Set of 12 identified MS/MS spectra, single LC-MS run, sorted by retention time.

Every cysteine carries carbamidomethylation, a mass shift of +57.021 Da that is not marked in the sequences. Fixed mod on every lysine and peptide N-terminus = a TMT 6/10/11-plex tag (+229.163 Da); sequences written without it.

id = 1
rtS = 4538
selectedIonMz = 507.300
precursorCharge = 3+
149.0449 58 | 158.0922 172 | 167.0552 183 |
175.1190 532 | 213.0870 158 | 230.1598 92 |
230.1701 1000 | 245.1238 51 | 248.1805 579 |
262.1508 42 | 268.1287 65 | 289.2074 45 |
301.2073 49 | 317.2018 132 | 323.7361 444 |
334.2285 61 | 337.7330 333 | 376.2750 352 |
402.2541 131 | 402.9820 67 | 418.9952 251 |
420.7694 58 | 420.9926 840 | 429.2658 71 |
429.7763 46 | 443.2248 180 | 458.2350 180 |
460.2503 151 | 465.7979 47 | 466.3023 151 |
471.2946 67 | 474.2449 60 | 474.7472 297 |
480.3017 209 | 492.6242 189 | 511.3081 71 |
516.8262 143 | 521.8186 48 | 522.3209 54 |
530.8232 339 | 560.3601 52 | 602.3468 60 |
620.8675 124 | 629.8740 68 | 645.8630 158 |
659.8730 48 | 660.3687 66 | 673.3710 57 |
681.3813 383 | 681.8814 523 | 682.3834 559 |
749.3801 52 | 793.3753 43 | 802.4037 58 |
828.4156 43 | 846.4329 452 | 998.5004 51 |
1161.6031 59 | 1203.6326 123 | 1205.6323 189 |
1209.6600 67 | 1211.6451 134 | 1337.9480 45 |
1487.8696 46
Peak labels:
y1-NH3+	158.0922
y1+	175.1190
intact tag	230.1701
y2-NH3+	245.1238
y2+	262.1508
a1+	289.2074
b1+	317.2018
b2++	337.7330
b4-H2O++	420.7694
b4++	429.7763
y4-NH3+	443.2248
y4+	460.2503
b5-H2O++	471.2946
b5++	480.3017
b6-H2O++	521.8186
b6-H2O++ 13C	522.3209
b6++	530.8232
y9++	602.3468
b8-H2O++	620.8675
b8++	629.8740
y7+	749.3801
y8-H2O+	828.4156
y8+	846.4329
Ranking:
  SKPSTTPTSR | 99%

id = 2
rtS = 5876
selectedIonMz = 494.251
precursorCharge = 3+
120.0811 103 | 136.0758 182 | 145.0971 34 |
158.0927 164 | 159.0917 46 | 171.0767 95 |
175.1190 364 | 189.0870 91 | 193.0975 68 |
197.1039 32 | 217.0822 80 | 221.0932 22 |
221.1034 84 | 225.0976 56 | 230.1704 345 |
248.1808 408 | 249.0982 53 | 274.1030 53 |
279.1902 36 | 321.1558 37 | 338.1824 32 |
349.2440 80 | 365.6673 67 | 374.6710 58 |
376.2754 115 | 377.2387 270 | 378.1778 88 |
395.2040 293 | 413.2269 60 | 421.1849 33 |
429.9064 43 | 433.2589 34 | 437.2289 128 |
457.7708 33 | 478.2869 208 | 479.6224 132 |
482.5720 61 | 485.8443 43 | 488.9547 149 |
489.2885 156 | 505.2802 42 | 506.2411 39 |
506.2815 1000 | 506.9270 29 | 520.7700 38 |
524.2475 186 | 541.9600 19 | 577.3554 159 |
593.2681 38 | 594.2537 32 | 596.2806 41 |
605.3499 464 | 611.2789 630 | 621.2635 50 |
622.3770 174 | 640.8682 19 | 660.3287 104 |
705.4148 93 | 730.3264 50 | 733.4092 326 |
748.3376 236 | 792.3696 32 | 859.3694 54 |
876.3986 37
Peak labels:
Imm-F	120.0811
Imm-Y	136.0758
y1-NH3+	158.0927
y1+	175.1190
internal SE-CO	189.0870
internal GY-CO	193.0975
internal HS-CO	197.1039
internal SE	217.0822
internal GY	221.0932
internal HS	225.0976
intact tag	230.1704
internal SEG	274.1030
y2-NH3+	321.1558
y2+	338.1824
a1+	349.2440
y6-H2O++	365.6673
y6++	374.6710
b1+	377.2387
y3-NH3+	378.1778
y3+	395.2040
a2+	478.2869
y4-H2O+	506.2411
b2+	506.2815
y4+	524.2475
a3+	577.3554
y5-H2O+	593.2681
y5-NH3+	594.2537
b3+	605.3499
y5+	611.2789
a4+	705.4148
y6-H2O+	730.3264
b4+	733.4092
y6+	748.3376
y7-NH3+	859.3694
y7+	876.3986
Ranking:
  FEVQHSEGYR | 99%

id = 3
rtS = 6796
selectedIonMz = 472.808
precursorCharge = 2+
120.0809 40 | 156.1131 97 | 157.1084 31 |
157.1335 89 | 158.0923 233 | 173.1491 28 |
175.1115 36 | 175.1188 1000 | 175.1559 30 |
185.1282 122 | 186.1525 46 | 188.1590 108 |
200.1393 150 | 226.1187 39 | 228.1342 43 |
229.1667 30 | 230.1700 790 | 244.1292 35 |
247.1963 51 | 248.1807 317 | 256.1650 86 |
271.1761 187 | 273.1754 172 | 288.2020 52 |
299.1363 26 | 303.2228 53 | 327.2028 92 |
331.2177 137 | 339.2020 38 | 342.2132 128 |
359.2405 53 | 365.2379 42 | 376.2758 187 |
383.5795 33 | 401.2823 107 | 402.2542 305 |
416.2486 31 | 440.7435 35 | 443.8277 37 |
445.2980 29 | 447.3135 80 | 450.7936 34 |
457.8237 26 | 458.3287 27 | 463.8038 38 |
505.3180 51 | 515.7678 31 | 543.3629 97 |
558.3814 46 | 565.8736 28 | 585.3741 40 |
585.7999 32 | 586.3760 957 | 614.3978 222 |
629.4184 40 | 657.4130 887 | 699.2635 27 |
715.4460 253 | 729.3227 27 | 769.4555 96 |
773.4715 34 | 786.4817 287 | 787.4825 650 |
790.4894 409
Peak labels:
y1-H2O+	157.1084
internal AL-CO	157.1335
y1-NH3+	158.0923
y1+	175.1188
internal AL	185.1282
intact tag	230.1700
internal AAL	256.1650
y2-NH3+	271.1761
y2+	288.2020
a1+	303.2228
internal AALA	327.2028
b1+	331.2177
y3-NH3+	342.2132
y3+	359.2405
b2+	402.2542
a3+	445.2980
precursor-H2O++	463.8038
y5+	543.3629
a4+	558.3814
b4+	586.3760
y6+	614.3978
a5+	629.4184
b5+	657.4130
Ranking:
  TAALALR | 85%

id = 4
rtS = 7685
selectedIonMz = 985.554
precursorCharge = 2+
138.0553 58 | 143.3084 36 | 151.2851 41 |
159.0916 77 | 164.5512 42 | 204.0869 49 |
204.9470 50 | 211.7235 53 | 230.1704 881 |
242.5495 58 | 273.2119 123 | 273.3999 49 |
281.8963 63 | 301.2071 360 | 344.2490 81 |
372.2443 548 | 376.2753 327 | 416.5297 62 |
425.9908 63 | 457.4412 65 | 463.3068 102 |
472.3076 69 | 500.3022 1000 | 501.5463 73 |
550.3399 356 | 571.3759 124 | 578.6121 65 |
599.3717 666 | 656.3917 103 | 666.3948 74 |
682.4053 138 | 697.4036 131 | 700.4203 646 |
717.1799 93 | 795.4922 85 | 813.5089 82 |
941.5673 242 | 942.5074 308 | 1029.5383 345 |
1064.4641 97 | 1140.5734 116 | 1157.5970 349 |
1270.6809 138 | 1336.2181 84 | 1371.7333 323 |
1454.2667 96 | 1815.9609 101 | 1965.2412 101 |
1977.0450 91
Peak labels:
intact tag	230.1704
a1+	273.2119
b1+	301.2071
a2+	344.2490
b2+	372.2443
y1+	376.2753
y2+	463.3068
a3+	472.3076
b3+	500.3022
y3+	550.3399
a4+	571.3759
b4+	599.3717
b5-H2O+	682.4053
y4+	697.4036
b5+	700.4203
b6-H2O+	795.4922
b6+	813.5089
b7+	941.5673
y7+	942.5074
y8+	1029.5383
y9-NH3+	1140.5734
y9+	1157.5970
y10+	1270.6809
y11+	1371.7333
Ranking:
  AAQVTIQSSGTFSSK | 99%

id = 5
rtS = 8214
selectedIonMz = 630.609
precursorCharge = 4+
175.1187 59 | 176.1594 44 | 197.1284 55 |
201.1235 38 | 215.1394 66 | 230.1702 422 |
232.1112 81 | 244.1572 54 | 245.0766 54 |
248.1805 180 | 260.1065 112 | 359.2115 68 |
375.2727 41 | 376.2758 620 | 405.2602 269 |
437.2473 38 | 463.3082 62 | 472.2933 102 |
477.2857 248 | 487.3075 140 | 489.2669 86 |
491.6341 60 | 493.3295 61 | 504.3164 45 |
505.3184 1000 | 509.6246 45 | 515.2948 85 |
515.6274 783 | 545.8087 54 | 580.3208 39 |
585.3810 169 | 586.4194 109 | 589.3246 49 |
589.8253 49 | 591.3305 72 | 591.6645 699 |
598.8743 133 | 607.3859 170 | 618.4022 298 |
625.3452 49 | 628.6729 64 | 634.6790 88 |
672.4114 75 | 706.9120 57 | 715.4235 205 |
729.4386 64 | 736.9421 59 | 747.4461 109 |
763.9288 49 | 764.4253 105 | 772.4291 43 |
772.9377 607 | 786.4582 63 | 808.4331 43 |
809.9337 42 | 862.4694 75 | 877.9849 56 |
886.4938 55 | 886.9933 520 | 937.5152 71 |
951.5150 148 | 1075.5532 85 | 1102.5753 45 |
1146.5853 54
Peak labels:
intact tag	230.1702
y2-H2O++	244.1572
internal DE	245.0766
y1+	376.2758
b6+++	405.2602
b8+++	477.2857
y2-H2O+	487.3075
b4++	493.3295
y2+	505.3184
b9+++	515.6274
b11+++	591.6645
b6-NH3++	598.8743
b6++	607.3859
y3+	618.4022
b12+++	634.6790
b8-NH3++	706.9120
b8++	715.4235
y4-H2O+	729.4386
y4+	747.4461
b9-H2O++	763.9288
b9-NH3++	764.4253
b9++	772.9377
y5+	862.4694
b11-H2O++	877.9849
b11++	886.9933
b12++	951.5150
Ranking:
  KIERLDTDDLDEIEK | 99%

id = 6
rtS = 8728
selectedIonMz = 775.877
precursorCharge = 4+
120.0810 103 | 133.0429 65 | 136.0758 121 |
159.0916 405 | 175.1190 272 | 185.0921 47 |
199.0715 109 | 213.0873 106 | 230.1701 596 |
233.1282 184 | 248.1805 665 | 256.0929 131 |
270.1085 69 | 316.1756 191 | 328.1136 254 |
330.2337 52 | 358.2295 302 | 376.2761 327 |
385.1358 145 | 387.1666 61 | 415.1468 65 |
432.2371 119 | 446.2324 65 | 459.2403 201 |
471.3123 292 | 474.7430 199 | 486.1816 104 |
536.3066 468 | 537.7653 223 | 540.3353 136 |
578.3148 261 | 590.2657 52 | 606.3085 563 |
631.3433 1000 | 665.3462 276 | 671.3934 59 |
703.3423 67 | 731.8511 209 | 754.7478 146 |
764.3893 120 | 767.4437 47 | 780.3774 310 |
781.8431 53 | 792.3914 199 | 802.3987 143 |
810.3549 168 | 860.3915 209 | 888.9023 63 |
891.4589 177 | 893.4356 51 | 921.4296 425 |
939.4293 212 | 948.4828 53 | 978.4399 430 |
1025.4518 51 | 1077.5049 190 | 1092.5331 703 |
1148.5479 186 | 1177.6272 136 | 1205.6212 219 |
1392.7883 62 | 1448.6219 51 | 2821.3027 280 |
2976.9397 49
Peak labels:
Imm-C(cam)	133.0429
Imm-Y	136.0758
intact tag	230.1701
internal GPD	270.1085
internal PDD	328.1136
a1+	330.2337
b1+	358.2295
y1+	376.2761
internal GPDD	385.1358
internal PDDS	415.1468
b2+	471.3123
internal PDDSA	486.1816
y2+	536.3066
b3+	631.3433
y3+	665.3462
y4+	780.3774
b5+	891.4589
y15-H2O++	939.4293
b6+	948.4828
y6-CH4SO+	978.4399
y7-CH4SO+	1077.5049
b8+	1092.5331
y8-CH4SO+	1148.5479
a9+	1177.6272
b9+	1205.6212
Ranking:
  QICPYGSGIIVGPDDSAVDM(ox)DECK | 90%

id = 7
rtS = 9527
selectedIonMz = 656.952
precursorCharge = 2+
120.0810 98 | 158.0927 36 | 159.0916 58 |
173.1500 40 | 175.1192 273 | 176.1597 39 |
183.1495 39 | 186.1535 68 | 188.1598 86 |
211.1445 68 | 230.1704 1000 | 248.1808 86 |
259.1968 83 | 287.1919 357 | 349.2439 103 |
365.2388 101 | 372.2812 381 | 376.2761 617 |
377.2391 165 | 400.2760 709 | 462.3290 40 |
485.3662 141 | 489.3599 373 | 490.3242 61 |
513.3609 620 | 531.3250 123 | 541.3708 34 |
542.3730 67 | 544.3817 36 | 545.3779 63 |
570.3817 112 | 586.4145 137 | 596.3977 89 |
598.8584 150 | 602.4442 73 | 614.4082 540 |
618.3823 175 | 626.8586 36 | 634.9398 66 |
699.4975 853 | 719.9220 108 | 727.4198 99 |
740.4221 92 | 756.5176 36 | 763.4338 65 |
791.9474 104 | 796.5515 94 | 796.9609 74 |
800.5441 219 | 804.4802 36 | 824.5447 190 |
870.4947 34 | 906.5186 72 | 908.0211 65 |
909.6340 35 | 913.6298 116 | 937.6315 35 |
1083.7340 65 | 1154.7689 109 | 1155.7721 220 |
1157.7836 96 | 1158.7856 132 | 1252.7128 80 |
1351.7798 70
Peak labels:
internal PI-CO	183.1495
internal PI	211.1445
intact tag	230.1704
a1+	259.1968
b1+	287.1919
a2+	372.2812
y1+	376.2761
b2+	400.2760
a3+	485.3662
y2+	489.3599
b3+	513.3609
a4+	586.4145
b4-H2O+	596.3977
y3+	602.4442
b4+	614.4082
y4+	699.4975
a6+	796.5515
y5+	800.5441
b6+	824.5447
a7+	909.6340
y6+	913.6298
b7+	937.6315
Ranking:
  GLLTPIIK | 99%

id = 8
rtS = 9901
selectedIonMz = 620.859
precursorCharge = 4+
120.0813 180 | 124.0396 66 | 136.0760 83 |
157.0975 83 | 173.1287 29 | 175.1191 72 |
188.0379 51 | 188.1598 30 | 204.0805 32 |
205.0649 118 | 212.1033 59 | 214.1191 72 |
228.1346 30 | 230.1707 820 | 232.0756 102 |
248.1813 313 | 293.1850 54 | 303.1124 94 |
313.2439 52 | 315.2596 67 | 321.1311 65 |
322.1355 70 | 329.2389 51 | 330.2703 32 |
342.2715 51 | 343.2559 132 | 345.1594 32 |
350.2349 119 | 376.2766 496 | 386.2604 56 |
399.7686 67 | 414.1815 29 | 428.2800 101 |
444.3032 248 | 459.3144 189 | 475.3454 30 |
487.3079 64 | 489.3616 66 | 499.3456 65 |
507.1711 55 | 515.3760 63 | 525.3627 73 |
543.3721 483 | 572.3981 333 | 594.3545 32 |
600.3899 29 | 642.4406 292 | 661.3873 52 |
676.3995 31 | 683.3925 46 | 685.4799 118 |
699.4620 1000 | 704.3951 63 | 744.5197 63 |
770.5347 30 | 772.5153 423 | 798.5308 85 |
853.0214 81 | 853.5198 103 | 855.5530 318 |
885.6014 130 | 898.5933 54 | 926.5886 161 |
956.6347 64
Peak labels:
internal GVG	214.1191
internal VGA	228.1346
intact tag	230.1707
internal ACA	303.1124
a1+	315.2596
b1+	343.2559
internal CAI	345.1594
y1+	376.2766
b2+	444.3032
y2-CH4SO+	459.3144
a3+	515.3760
b3-H2O+	525.3627
b3+	543.3721
y3-CH4SO+	572.3981
b4+	642.4406
y4-CH4SO+	685.4799
b5+	699.4620
a6+	770.5347
y5-CH4SO+	772.5153
b6+	798.5308
b7+	855.5530
y6-CH4SO+	885.6014
a8+	898.5933
b8+	926.5886
y7-CH4SO+	956.6347
Ranking:
  ITVVGVGAVGM(ox)ACAISILM(ox)K | 90%

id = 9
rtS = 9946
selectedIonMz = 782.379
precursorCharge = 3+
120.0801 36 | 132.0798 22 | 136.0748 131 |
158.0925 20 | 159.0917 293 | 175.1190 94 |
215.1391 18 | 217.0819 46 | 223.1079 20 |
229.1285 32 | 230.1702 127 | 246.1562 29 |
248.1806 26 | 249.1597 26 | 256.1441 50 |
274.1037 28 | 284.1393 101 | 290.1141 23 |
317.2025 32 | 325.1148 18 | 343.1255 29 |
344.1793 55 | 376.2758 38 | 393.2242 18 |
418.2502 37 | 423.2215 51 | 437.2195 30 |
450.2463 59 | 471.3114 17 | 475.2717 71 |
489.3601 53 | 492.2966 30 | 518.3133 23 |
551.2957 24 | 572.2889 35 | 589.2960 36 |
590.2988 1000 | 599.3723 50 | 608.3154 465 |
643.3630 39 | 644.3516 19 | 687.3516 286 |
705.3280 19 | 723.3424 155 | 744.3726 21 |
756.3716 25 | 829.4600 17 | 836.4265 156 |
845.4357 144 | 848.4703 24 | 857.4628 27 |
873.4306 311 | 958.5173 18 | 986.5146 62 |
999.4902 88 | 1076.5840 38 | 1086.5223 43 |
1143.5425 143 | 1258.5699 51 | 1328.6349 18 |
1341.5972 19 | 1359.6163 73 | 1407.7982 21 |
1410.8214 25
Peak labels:
Imm-F	120.0801
Imm-Y	136.0748
y1-NH3+	158.0925
Imm-W	159.0917
y1+	175.1190
internal LT	215.1391
internal TD	217.0819
y2-NH3+	229.1285
intact tag	230.1702
y2+	246.1562
internal PW-CO	256.1441
internal TGD	274.1037
internal PW	284.1393
b1+	317.2025
y3+	393.2242
b2+	418.2502
y4+	450.2463
b3+	475.2717
y5+	551.2957
b4-H2O+	572.2889
b4+	590.2988
y6+	608.3154
b5+	687.3516
y7-H2O+	705.3280
y7+	723.3424
y8+	836.4265
a6+	845.4357
b6+	873.4306
a7+	958.5173
b7+	986.5146
y9+	999.4902
y10+	1086.5223
y11+	1143.5425
y12+	1258.5699
b11-H2O+	1328.6349
y13-H2O+	1341.5972
y13+	1359.6163
Ranking:
  STGDPWLTDGSYLDGTGFAR | 99%

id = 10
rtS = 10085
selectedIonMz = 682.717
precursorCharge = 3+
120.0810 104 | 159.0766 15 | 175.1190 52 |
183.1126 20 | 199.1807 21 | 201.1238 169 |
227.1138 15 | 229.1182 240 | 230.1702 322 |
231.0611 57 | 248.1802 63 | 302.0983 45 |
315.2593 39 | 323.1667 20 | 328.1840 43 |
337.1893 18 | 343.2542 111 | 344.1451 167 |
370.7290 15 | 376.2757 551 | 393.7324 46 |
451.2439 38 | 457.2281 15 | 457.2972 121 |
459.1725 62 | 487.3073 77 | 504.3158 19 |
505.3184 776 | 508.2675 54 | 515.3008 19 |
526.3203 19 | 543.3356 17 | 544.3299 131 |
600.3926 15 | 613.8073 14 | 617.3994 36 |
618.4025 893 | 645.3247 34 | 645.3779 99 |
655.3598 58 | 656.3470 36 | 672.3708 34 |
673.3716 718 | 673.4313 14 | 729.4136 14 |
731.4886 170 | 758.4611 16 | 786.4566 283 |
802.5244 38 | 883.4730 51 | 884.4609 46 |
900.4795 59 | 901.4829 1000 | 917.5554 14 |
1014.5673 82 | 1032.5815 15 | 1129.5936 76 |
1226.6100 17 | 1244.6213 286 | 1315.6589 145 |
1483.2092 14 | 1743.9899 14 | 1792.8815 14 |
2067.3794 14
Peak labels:
internal LD-CO	201.1238
internal LD	229.1182
intact tag	230.1702
internal DD	231.0611
internal DDA	302.0983
a1+	315.2593
b1+	343.2542
internal DLD	344.1451
y1+	376.2757
internal LDLD	457.2281
b2+	457.2972
internal DLDD	459.1725
y2-H2O+	487.3073
y2+	505.3184
b3-H2O+	526.3203
b3+	544.3299
y3-H2O+	600.3926
y3+	618.4025
a4+	645.3779
b4-H2O+	655.3598
b4-NH3+	656.3470
b4+	673.3716
y4+	731.4886
a5+	758.4611
b5+	786.4566
y5+	802.5244
b6-H2O+	883.4730
b6-NH3+	884.4609
b6+	901.4829
y6+	917.5554
b7+	1014.5673
y7+	1032.5815
b8+	1129.5936
b9-H2O+	1226.6100
b9+	1244.6213
b10+	1315.6589
Ranking:
  LNSELDLDDAILEK | 99%

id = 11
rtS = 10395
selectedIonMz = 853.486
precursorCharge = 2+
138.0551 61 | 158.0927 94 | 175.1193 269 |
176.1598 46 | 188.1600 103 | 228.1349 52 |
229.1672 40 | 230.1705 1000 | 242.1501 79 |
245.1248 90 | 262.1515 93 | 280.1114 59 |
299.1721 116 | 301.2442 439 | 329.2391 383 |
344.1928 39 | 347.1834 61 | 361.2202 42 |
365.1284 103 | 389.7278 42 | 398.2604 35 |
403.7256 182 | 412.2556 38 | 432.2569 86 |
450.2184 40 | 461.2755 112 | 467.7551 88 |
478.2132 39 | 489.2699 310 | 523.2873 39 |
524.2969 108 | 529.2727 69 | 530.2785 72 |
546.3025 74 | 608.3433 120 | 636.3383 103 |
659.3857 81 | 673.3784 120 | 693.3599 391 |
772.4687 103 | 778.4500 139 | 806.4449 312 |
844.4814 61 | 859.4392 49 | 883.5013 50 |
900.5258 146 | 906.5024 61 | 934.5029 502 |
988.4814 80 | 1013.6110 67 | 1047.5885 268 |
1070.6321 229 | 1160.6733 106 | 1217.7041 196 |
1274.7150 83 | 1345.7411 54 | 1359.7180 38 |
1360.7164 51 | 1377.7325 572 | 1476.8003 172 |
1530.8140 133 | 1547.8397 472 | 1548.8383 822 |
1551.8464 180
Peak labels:
y1-NH3+	158.0927
y1+	175.1193
internal LN	228.1349
intact tag	230.1705
internal IQ	242.1501
y2-NH3+	245.1248
y2+	262.1515
internal GIQ	299.1721
a1+	301.2442
b1+	329.2391
y3-NH3+	344.1928
y3+	361.2202
internal CFG	365.1284
internal GIQL	412.2556
y4+	432.2569
a2+	461.2755
internal CFGI	478.2132
b2+	489.2699
y5-NH3+	529.2727
y5+	546.3025
a3+	608.3433
b3+	636.3383
y6+	659.3857
b4+	693.3599
y7+	772.4687
a5+	778.4500
b5+	806.4449
precursor-H2O++	844.4814
y8-NH3+	883.5013
y8+	900.5258
a6+	906.5024
b6+	934.5029
y9+	1013.6110
b7+	1047.5885
y10+	1070.6321
b8+	1160.6733
y11+	1217.7041
b9+	1274.7150
b10+	1345.7411
y12-H2O+	1359.7180
y12-NH3+	1360.7164
y12+	1377.7325
Ranking:
  VCFGIQLLNAVSR | 99%

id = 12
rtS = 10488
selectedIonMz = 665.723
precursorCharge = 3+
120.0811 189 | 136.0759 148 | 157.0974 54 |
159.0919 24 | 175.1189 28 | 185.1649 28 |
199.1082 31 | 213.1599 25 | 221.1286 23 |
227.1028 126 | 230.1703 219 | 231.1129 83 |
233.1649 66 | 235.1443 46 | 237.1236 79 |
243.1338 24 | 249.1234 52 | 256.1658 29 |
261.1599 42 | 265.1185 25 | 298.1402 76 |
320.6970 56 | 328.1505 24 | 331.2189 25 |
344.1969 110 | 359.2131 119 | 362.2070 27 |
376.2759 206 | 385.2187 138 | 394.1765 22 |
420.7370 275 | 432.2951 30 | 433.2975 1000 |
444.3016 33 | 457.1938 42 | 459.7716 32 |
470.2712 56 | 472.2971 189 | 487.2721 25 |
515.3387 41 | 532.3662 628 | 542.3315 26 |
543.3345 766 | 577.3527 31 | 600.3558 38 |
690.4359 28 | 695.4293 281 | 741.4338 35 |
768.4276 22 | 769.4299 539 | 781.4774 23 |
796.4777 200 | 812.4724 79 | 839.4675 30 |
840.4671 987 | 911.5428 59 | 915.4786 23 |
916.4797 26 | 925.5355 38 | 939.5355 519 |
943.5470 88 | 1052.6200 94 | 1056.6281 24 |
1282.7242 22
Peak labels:
Imm-F	120.0811
Imm-Y	136.0759
internal VG	157.0974
internal VL-CO	185.1649
internal PE-CO	199.1082
internal VL	213.1599
internal FT-CO	221.1286
internal PE	227.1028
intact tag	230.1703
internal FT-H2O	231.1129
internal LF-CO	233.1649
internal TY-CO	237.1236
internal FT	249.1234
internal LF	261.1599
internal TY	265.1185
internal APE	298.1402
a1+	331.2189
internal LFT-H2O	344.1969
b1+	359.2131
internal LFT	362.2070
y1+	376.2759
y2+	433.2975
a2+	444.3016
b2+	472.2971
a3+	515.3387
y3+	532.3662
b3+	543.3345
y4+	695.4293
a5+	741.4338
b5+	769.4299
y5+	796.4777
a6+	812.4724
b6+	840.4671
a7+	911.5428
y6-H2O+	925.5355
b7+	939.5355
y6+	943.5470
b8+	1052.6200
y7+	1056.6281
b10-H2O+	1282.7242
Ranking:
  ELAPEAVLFTYVGK | 99%

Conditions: Sample origin: Homo sapiens. Recorded for this sample: material: lung tissue; clinical group: never-smoker lung adenocarcinoma without EGFR or ALK alteration; extract: tryptic peptides, high-pH reversed-phase fraction, global proteome; fraction: 8. The protease here was trypsin. Acquisition: HCD on Q Exactive.